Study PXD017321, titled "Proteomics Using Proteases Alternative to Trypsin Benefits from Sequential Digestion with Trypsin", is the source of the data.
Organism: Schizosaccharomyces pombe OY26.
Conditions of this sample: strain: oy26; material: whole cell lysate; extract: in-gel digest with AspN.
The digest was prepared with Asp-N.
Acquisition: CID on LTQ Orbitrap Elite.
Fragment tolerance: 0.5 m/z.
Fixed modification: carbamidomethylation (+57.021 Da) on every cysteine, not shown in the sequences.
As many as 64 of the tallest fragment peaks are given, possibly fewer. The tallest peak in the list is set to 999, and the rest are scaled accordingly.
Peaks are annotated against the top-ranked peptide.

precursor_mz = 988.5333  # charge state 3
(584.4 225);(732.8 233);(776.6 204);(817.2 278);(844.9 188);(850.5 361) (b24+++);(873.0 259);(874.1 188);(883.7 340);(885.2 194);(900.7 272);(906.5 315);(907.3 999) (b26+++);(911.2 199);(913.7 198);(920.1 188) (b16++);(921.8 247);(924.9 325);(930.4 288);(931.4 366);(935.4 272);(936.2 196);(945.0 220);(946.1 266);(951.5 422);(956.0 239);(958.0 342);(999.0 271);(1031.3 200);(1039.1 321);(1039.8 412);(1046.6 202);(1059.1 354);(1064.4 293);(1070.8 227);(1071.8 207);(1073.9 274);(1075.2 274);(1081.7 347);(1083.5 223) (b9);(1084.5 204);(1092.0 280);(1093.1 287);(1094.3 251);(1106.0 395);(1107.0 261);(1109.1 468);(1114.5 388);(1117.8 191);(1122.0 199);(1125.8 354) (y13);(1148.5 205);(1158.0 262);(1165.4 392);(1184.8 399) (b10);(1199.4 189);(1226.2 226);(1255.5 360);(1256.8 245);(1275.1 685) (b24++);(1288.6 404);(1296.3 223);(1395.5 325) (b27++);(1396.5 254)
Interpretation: DTYLRTGLYTAPLPYIPGKEAAGVVAAVG
Probability correct: 90%
Could also be: -
Formula: C137H215N33O40; Theoretical neutral mass: 2962.5804 Da; Bonds covered: 6 of 28; Order not shown by the fragments: D1-Y9, A11-I16, P17-V24, V25-A26, V28-G29